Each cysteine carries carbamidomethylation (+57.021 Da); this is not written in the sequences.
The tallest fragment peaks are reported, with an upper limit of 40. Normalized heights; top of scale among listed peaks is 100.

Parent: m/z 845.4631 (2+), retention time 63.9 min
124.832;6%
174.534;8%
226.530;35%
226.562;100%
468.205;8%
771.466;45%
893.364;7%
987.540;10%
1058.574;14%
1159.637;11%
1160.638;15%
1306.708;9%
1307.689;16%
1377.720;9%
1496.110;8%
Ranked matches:
1. IAQAFTATDPSVIVTR (prob. 90%)
Calculated mass: 1688.9097 Da
Cleavages seen: 6 of 15
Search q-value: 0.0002
Protein: RNA-dependent RNA polymerase (FOMPIDRAFT_1129619, S8F561)
Measured neutral mass: 1688.912 Da
Order not shown by the fragments: I1-Q3, T8-D9, P10-R16
Fragment annotation:
771.47 → y7
987.54 → y9
1058.57 → y10
1159.64 → y11
1160.64 → y11 isotope
1306.71 → y12
1377.72 → y13

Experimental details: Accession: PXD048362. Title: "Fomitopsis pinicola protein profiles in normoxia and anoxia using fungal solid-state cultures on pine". The sample comes from Fomitopsis pinicola. Protease for the digest: trypsin. MS/MS acquired on Orbitrap Exploris 480.